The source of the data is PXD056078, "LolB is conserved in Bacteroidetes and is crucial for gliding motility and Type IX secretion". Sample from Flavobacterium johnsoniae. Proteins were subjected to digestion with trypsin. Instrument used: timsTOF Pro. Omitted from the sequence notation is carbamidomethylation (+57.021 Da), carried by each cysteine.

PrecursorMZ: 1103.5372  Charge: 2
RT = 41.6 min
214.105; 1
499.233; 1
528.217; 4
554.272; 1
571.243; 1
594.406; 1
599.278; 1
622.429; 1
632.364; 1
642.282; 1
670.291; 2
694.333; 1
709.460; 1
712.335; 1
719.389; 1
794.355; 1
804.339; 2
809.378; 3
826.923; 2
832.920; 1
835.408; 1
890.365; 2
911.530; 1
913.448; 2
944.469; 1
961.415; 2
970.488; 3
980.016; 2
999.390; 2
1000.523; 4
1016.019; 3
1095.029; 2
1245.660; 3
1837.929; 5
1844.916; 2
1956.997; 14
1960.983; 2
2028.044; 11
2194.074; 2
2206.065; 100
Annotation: 622.429 (b6); 709.460 (b7); 890.365 (y8); 913.448 (b18-H2O²⁺); 961.415 (y9); 970.488 (b19-NH3²⁺); 1095.029 (prec-NH3²⁺); 1245.660 (b12); 1956.997 (b19); 2028.044 (b20); 2206.065 (prec)
Candidates, best first:
  VKPVVVSMGNYAASGGYYIAC [fairly high, 90%]
Mods: only the fixed ones
Formula: C99H152N24O29S2
Calculated mass: 2205.0598 Da
Intensity explained: 73%
Backbone bonds with an ion: 6 of 20
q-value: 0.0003
Measured neutral mass: 2205.060 Da
Peptide ends: one end was not made by the enzyme